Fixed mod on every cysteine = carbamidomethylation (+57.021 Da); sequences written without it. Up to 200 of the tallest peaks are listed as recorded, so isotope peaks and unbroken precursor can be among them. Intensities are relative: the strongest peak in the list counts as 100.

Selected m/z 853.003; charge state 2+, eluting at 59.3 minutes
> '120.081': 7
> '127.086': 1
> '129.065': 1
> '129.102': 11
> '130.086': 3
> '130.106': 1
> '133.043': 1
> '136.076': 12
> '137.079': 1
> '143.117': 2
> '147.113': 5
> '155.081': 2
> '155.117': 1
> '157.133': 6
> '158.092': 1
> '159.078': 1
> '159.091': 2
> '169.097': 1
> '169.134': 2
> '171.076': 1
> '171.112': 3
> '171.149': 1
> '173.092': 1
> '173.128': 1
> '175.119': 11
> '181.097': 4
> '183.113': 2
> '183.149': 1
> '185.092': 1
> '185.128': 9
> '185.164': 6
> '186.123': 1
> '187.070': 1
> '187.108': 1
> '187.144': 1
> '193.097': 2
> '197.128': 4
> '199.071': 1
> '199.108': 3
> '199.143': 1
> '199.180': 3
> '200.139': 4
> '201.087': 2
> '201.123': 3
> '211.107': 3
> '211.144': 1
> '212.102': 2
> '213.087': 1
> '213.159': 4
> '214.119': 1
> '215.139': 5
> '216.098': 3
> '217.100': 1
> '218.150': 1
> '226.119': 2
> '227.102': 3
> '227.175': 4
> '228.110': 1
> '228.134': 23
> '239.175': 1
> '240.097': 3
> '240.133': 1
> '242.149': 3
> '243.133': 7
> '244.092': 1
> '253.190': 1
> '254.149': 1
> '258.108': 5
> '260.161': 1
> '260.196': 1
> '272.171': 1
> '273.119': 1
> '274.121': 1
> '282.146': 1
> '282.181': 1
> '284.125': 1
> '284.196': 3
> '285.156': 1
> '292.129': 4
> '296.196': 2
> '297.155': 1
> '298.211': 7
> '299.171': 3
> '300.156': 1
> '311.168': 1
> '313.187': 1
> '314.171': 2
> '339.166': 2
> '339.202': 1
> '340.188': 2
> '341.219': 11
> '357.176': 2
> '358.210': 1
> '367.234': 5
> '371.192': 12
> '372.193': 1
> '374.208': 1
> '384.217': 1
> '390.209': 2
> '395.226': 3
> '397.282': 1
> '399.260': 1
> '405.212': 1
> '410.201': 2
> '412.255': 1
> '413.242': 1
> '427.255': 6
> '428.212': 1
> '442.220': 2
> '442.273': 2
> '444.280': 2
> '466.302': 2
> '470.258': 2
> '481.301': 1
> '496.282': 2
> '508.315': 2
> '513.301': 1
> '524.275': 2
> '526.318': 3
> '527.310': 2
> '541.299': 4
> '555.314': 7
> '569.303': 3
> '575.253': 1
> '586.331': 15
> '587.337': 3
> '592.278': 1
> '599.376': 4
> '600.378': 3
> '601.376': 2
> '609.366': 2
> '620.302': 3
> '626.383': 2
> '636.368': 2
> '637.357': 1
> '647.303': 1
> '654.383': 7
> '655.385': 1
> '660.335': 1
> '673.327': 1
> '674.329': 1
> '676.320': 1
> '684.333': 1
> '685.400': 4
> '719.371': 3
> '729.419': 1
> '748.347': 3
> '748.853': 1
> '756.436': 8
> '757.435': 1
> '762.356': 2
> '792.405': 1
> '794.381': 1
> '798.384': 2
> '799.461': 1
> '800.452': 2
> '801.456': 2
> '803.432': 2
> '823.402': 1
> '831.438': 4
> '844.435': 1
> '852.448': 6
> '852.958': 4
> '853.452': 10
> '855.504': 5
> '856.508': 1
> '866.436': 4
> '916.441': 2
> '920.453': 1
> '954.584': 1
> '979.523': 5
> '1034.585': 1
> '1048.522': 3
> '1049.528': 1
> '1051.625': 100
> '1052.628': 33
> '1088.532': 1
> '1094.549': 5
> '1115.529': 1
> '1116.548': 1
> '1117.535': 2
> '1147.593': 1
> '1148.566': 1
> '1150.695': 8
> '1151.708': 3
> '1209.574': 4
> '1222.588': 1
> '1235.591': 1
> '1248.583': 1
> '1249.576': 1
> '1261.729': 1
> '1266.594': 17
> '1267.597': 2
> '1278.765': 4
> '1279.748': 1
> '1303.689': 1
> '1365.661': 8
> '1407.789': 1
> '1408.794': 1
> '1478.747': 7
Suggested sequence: AILEQVPVVAVPVSQR - 99%
Theoretical neutral mass: 1703.9934 Da
Bonds covered: 11 of 15
Assignments: [(175.119, "y1"), (390.209, "y3"), (586.331, "y5"), (685.400, "y6"), (756.436, "y7"), (855.504, "y8"), (1051.625, "y10"), (526.318, "y10 2+"), (1150.695, "y11"), (1407.789, "y13"), (185.128, "b2"), (298.211, "b3"), (427.255, "b4"), (555.314, "b5"), (654.383, "b6"), (158.092, "y1-NH3"), (569.303, "y5-NH3"), (1261.729, "y12-NH3"), (636.368, "b6-H2O"), (637.357, "b6-NH3"), (157.133, "a2"), (399.260, "a4"), (626.383, "a6"), (296.196, "VPV internal"), (339.166, "EQV-H2O internal"), (357.176, "EQV internal"), (367.234, "PVVA internal"), (371.192, "LEQ internal"), (466.302, "PVVAV internal"), (470.258, "LEQV internal"), (372.193, "LEQ internal isotope"), (587.337, "y5 isotope"), (655.385, "b6 isotope"), (757.435, "y7 isotope"), (856.508, "y8 isotope"), (1052.628, "y10 isotope"), (1151.708, "y11 isotope"), (1408.794, "y13 isotope")]

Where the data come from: The origin of the sample is Moorella thermoacetica ATCC 39073. Conditions of this sample: strain: ATCC 39073; material: spores; treatment: sporulation at 55 °C; medium: meat liver agar; extract: total spore protein extract. Cleavage enzyme: trypsin. Run on Exactive Plus, fragmented with HCD.